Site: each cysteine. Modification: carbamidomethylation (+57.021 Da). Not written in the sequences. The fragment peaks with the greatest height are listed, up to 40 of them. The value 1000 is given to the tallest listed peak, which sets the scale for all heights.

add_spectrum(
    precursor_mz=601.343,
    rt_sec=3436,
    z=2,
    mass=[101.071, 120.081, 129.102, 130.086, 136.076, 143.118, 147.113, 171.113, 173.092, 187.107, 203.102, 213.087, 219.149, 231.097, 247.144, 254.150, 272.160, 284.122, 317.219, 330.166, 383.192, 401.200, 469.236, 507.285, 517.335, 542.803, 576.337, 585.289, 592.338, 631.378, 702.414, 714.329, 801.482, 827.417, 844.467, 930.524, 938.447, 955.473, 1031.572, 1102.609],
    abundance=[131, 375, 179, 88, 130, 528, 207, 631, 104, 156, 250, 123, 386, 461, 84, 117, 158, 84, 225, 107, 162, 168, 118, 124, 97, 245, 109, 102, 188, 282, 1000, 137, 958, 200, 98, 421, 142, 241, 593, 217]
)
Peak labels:
702.414 → y7
801.482 → y8
171.113 → b2
1031.572 → y10
143.118 → a2
231.097 → int. TE
930.524 → y9
631.378 → y6
203.102 → int. TE-CO
542.803 → y11-H2O^2+
317.219 → y3
1102.609 → y11
147.113 → y1
592.338 → precursor-H2O^2+
129.102 → y1-H2O
401.200 → b4
383.192 → b4-H2O
272.160 → b3
507.285 → y10-H2O^2+
213.087 → int. TE-H2O
254.150 → b3-H2O
330.166 → int. TEV
173.092 → int. AT
517.335 → y5
130.086 → y1-NH3
Proposed peptides:
#1 VATEVANSIGLK: 0.99
Molecular formula: C52H92N14O18; Calculated mass: 1200.6714 Da; Intensity explained: 75%; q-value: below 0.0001; Source protein: Ribosomal RNA small subunit methyltransferase G (rsmG, A0A6N2SKT6); Protein's organism: Bacteroides intestinalis; Residues the ladder does not order: S8-I9, G10-L11
Probable co-eluting peptide: FVQLESYSTK (2+, m/z 601.31): b2 247.144, y5 585.289, y6 714.329, y7 827.417, y8 955.473

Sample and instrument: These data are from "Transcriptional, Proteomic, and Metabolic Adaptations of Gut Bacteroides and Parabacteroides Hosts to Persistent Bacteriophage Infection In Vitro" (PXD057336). Protease: trypsin. Instrument and fragmentation method: Orbitrap Exploris 480, HCD.